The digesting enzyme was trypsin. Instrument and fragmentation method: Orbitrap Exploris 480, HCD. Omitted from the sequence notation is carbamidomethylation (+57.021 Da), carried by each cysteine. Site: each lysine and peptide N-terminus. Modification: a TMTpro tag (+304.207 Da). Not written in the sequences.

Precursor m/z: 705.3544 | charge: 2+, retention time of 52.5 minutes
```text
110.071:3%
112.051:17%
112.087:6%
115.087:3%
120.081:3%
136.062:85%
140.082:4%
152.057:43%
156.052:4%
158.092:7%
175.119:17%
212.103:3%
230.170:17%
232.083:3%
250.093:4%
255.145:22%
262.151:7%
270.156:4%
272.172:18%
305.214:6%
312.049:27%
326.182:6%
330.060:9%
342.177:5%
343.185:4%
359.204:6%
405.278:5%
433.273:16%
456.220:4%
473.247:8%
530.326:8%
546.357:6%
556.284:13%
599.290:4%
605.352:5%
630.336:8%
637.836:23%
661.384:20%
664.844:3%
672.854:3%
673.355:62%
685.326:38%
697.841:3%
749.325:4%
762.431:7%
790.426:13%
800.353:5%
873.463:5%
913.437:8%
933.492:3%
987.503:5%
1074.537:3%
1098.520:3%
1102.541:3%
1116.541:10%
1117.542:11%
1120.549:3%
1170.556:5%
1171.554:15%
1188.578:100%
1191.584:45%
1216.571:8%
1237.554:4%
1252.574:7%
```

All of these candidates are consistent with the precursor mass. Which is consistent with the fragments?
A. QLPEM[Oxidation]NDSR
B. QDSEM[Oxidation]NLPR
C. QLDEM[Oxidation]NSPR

C = QLDEM[Oxidation]NSPR. Matched b and y fragment ions: 4 for A, 3 for B and 9 for C.

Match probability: 99%
Ions assigned:
673.355 precursor-CH4SO++
685.326 y6-CH4SO
255.145 y2-NH3
661.384 b3
272.172 y2
175.119 y1
433.273 b1
556.284 y5-CH4SO
790.426 b4
913.437 y8-CH4SO
473.247 y4
762.431 a4
158.092 y1-NH3
546.357 b2
305.214 whole tag
359.204 y3
112.087 R-NH3 immonium
873.463 b5-CH4SO
800.353 y7-CH4SO
342.177 y3-NH3
405.278 a1
987.503 b6-CH4SO
749.325 y6
456.220 y4-NH3
1074.537 b7-CH4SO